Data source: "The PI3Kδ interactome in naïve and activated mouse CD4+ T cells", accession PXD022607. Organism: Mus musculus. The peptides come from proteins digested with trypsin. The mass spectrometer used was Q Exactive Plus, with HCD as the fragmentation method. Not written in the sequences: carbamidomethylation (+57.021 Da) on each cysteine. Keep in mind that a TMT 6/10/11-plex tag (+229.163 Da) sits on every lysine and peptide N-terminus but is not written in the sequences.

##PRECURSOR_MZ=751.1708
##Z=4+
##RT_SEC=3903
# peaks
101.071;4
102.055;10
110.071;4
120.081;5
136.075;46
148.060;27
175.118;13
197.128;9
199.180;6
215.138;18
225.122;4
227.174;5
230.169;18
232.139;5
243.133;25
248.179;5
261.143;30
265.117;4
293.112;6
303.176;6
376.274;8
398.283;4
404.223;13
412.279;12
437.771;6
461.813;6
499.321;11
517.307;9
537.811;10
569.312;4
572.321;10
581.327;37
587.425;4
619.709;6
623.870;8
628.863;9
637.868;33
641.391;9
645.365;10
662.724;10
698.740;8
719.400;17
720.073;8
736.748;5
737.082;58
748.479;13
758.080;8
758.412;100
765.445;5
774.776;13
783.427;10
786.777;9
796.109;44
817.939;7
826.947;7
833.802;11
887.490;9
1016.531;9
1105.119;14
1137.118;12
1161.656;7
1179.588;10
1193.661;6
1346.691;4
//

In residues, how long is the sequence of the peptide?
Residue count: 20.

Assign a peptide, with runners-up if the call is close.
KVHVTKDM[Oxidation]TLEGDDLILEIE
Conf.: almost certain, 99%
Other possibilities: none in contention

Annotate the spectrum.
* 148.060 = y1
* 261.143 = y2
* 587.425 = b1
* 412.279 = b3++
* 461.813 = b4++
* 748.479 = b7++
* 499.321 = b7+++
* 619.709 = b10+++
* 662.724 = b11+++
* 720.073 = b13+++
* 1137.118 = b14++
* 758.412 = b14+++
* 1193.661 = b15++
* 796.109 = b15+++
* 833.802 = b16+++
* 243.133 = y2-H2O
* 102.055 = E immonium
* 110.071 = H immonium
* 230.169 = cleaved tag

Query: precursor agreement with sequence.
Compared with the calculated m/z (751.1738), the error amounts to -4.0 ppm.